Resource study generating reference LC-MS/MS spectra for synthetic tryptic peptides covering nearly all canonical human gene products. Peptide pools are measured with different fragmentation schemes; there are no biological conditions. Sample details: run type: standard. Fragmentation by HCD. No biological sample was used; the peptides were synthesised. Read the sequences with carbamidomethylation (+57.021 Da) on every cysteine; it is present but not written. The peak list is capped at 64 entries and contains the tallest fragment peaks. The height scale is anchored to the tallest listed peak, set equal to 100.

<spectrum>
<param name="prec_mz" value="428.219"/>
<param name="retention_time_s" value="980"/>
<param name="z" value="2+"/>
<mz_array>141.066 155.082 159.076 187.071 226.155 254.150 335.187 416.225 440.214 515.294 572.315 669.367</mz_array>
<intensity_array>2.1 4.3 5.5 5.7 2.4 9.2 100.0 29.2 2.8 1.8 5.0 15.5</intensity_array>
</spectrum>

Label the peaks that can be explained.
416.225: y4; 515.294: y5; 572.315: y6; 669.367: y7; 335.187: y7^2+; 187.071: b2; 440.214: b5; 159.076: a2; 155.082: PG internal; 254.150: PGV internal

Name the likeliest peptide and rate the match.
GEPGVPGSR
Est. probability: 0.99

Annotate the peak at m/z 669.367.
You are looking at y7 at m/z 669.367, which corresponds to the last 7 residues (PGVPGSR), charge 1+.